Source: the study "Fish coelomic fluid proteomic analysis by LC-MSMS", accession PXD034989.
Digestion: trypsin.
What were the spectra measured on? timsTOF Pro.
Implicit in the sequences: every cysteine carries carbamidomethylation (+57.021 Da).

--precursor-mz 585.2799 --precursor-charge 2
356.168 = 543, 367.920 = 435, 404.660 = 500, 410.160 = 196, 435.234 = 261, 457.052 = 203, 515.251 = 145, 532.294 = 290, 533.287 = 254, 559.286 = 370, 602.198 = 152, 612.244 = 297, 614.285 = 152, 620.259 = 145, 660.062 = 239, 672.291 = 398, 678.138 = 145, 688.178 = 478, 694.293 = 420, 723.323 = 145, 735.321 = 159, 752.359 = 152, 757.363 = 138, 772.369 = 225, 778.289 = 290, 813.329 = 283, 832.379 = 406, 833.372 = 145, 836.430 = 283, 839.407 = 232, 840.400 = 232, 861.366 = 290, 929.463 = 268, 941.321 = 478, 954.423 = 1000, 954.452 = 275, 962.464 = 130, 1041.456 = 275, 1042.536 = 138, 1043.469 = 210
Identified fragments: y3+ +PYR at 435.234, y4+ +P at 532.294, y7+ +GSY at 839.407, y8+ +D at 954.423, y9+ +S at 1041.456, b7+ at 735.321, b8+ +P at 832.379, y4-NH3+ at 515.251, b6-H2O+ at 620.259
Peptide: KSDGSYPPYR
Confidence: 99%
Competing matches: -
Modifications: none
Mass error: -5.2 ppm
Matched intensity: 26%
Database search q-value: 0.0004